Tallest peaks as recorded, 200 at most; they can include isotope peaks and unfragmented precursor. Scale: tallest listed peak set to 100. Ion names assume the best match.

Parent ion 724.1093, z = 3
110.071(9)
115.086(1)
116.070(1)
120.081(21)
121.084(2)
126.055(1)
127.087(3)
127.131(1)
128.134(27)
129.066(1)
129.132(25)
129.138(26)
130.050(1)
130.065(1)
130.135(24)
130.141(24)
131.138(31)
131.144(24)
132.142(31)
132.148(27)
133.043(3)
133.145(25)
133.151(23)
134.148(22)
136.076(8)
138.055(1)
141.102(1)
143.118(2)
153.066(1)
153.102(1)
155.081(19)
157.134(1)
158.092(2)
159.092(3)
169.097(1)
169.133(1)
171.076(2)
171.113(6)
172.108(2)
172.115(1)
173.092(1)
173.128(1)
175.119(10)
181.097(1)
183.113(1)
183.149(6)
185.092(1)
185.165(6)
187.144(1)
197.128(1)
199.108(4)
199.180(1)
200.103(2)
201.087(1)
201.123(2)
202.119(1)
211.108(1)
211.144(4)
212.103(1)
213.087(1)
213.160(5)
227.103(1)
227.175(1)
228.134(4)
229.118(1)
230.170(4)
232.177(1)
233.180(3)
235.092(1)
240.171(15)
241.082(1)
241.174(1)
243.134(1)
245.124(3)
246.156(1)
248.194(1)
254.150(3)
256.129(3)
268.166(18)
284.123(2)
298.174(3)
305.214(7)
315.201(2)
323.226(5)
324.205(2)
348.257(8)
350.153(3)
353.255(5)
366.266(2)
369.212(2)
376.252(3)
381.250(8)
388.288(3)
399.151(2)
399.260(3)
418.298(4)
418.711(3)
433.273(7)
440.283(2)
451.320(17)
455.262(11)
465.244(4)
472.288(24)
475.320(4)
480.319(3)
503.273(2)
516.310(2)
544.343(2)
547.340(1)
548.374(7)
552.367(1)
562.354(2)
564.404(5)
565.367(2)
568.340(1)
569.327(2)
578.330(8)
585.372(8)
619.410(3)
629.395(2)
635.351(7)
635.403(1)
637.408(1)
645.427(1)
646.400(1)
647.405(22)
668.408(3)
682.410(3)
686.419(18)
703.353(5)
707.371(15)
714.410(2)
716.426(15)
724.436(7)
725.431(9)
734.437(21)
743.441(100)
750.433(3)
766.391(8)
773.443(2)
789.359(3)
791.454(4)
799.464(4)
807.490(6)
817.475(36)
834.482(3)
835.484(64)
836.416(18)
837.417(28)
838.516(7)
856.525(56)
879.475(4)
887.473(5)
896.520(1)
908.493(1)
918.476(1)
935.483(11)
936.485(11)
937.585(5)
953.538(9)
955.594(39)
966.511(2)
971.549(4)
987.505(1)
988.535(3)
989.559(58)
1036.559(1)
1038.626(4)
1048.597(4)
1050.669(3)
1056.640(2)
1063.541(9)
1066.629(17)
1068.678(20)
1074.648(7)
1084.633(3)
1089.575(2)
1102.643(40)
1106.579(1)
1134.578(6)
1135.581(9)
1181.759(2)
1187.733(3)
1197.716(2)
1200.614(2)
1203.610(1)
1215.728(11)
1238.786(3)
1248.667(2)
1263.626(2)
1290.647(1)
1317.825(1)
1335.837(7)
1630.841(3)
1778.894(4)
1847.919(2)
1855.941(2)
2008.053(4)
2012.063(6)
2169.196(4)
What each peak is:
  175.119 y1+
  472.288 y4+
  585.372 y5+
  686.419 y6+
  743.441 y7+
  856.525 y8+
  955.594 y9+
  1068.678 y10+
  1181.759 y11+
  1238.786 y12+
  1335.837 y13+
  433.273 b1+
  647.405 b3+
  734.437 b4+
  835.484 b5+
  989.559 b7+
  1102.643 b8+
  1215.728 b9+
  158.092 y1-NH3+
  245.124 y2-NH3+
  455.262 y4-NH3+
  228.134 y4-NH3++
  568.340 y5-NH3+
  668.408 y6-H2O+
  838.516 y8-H2O+
  937.585 y9-H2O+
  1050.669 y10-H2O+
  1317.825 y13-H2O+
  516.310 b2-H2O+
  629.395 b3-H2O+
  716.426 b4-H2O+
  817.475 b5-H2O+
  971.549 b7-H2O+
  1084.633 b8-H2O+
  1197.716 b9-H2O+
  619.410 a3+
  807.490 a5+
  1074.648 a8+
  1187.733 a9+
  127.087 int(PG-CO)
  143.118 int(GI-CO)
  155.081 int(PG)
  171.113 int(GI)
  173.128 int(LS-CO)
  181.097 int(TP-H2O)
  183.113 int(LS-H2O)
  183.149 int(IP-CO)
  185.165 int(IV-CO)
  199.108 int(TP)
  199.180 int(II-CO)
  201.123 int(LS)
  211.144 int(IP)
  213.160 int(IV)
  227.175 int(II)
  256.129 int(TPG)
  268.166 int(PGI)
  298.174 int(PIS)
  369.212 int(TPGI)
  381.250 int(PGII)
  480.319 int(PGIIV)
  305.214 tag ion
  127.131 tag reporter
  128.134 tag reporter
  129.132 tag reporter
  129.138 tag reporter
  130.135 tag reporter
  130.141 tag reporter
  131.138 tag reporter
  131.144 tag reporter
  132.142 tag reporter
  132.148 tag reporter
  133.145 tag reporter
  133.151 tag reporter
  134.148 tag reporter
  172.115 int(GI) isotope
Proposed peptide: (tmtpro)-QTLSTPGIIVLGTIPISR
Match probability: 99%
Modified residues: a TMTpro tag on the N-terminus
Elemental formula: C92[13C]7H173N23[15N]2O28
Monoisotopic mass: 2169.3057 Da
Error: +0.2 ppm
Share of listed intensity explained: 68%
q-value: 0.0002
Residues whose order the peaks leave open: T2-L3, P15-S17

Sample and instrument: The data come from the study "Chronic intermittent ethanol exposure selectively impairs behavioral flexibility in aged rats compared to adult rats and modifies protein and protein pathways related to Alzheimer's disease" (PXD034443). The origin of the sample is Rattus norvegicus. Experimental condition: material: hippocampus; time: aged (70 weeks old at start); tmt mix: ethanol gavage and water gavage rats; fraction: 20. Protein cleavage by trypsin. Spectra were acquired on Q Exactive HF.